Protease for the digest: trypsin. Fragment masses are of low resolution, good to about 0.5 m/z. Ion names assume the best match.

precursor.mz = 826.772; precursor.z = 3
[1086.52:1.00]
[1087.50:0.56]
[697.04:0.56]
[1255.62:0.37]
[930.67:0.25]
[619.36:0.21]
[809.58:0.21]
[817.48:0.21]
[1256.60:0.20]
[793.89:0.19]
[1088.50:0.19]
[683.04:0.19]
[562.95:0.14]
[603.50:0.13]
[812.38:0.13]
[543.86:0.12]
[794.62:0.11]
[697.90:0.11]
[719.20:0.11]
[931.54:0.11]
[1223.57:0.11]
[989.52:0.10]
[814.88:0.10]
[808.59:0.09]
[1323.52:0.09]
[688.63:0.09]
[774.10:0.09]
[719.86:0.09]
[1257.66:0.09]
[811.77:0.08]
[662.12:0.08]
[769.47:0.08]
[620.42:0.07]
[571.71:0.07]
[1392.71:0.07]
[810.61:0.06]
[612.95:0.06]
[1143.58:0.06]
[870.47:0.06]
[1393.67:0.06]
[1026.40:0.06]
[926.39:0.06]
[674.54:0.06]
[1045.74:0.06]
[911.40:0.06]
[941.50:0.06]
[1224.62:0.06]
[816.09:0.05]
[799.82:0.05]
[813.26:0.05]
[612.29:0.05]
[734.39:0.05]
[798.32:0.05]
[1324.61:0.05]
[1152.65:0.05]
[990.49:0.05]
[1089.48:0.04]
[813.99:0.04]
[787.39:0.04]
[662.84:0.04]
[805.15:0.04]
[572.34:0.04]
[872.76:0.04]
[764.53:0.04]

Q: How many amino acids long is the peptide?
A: Residue count: 23.

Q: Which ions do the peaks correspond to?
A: 543.86 (y10^2), 562.95 (b11-H2O^2), 571.71 (b11^2), 612.29 (y11^2), 619.36 (y5), 620.42 (y5 13C), 697.04 (b13^2), 734.39 (y6), 769.47 (y14^2 or b7), 774.10 (b15^2), 814.88 (b16-NH3^2 or b16-H2O^2), 870.47 (b8), 930.67 (b18^2), 941.50 (b9), 989.52 (y9), 990.49 (y9 13C), 1086.52 (y10), 1087.50 (y10 13C), 1143.58 (b22-H2O^2), 1223.57 (y11), 1224.62 (y11 13C), 1255.62 (b12), 1256.60 (b12 13C), 1392.71 (b13), 1393.67 (b13 13C)

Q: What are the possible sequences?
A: RLQGTNVTANSLHPGVVDTELTR
Estimated probability: 0.99

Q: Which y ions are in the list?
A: y5, y6, y9, y10 and y11.